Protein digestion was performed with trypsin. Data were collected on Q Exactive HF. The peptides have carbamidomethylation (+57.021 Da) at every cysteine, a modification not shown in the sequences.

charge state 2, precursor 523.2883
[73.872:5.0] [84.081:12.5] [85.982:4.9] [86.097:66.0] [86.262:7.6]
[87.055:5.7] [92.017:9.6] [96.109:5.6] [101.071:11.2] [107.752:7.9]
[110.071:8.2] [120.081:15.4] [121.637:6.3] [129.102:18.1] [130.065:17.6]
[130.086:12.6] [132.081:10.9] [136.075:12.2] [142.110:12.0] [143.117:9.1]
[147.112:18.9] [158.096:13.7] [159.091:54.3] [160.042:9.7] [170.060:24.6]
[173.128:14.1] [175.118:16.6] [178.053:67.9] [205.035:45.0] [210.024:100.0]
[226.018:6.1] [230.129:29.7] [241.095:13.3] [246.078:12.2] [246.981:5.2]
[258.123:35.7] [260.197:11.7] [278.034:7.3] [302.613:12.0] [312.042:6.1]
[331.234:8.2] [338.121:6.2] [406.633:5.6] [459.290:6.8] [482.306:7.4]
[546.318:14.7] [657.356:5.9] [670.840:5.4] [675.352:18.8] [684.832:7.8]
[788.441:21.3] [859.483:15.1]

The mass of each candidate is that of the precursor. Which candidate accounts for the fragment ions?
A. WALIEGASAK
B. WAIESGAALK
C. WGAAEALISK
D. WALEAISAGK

Answer: B (WAIESGAALK). Matches among the b and y ions: 4 for A, 8 for B, 2 for C and 5 for D.

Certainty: 0.99
Fragment matches: 147.112 [y1] | 260.197 [y2] | 331.234 [y3] | 459.290 [y5] | 546.318 [y6] | 675.352 [y7] | 788.441 [y8] | 859.483 [y9] | 258.123 [b2] | 129.102 [y1-18] | 130.086 [y1-17] | 657.356 [y7-18] | 230.129 [a2] | 84.081 [immonium K-17] | 86.097 [immonium L/I] | 159.091 [immonium W]